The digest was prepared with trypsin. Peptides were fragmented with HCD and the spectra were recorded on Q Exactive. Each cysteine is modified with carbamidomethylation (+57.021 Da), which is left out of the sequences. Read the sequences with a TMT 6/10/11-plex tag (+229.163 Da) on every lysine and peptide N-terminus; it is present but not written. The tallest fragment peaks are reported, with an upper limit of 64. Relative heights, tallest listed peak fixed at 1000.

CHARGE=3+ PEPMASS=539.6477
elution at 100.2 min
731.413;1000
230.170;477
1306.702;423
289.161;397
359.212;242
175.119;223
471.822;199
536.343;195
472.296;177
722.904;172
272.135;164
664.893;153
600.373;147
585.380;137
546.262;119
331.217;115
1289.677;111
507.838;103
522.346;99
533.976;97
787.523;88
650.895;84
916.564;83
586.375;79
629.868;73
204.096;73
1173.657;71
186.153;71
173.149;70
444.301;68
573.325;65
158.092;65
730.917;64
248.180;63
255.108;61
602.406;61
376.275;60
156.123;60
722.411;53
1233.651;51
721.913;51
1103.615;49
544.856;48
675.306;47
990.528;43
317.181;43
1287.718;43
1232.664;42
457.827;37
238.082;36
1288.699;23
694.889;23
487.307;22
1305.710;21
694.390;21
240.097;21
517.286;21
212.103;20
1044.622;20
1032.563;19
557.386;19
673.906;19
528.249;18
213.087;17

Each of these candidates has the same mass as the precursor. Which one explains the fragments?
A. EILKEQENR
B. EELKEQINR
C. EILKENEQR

Choice A, EILKEQENR.

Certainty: 90%
Fragment matches: 158.092 (y1-NH3+) | 175.119 (y1+) | 230.170 (whole tag) | 272.135 (y2-NH3+) | 289.161 (y2+) | 331.217 (a1+) | 359.212 (b1+) | 444.301 (a2+) | 471.822 (b4++) | 472.296 (b2+) | 487.307 (int. KE) | 528.249 (y4-H2O+) | 533.976 (parent-NH3+++) | 536.343 (b5++) | 546.262 (y4+) | 557.386 (a3+) | 573.325 (y7++) | 585.380 (b3+) | 600.373 (b6++) | 629.868 (y8++) | 664.893 (b7++) | 675.306 (y5+) | 721.913 (b8++) | 722.411 (b8++ isotope) | 1032.563 (y6+)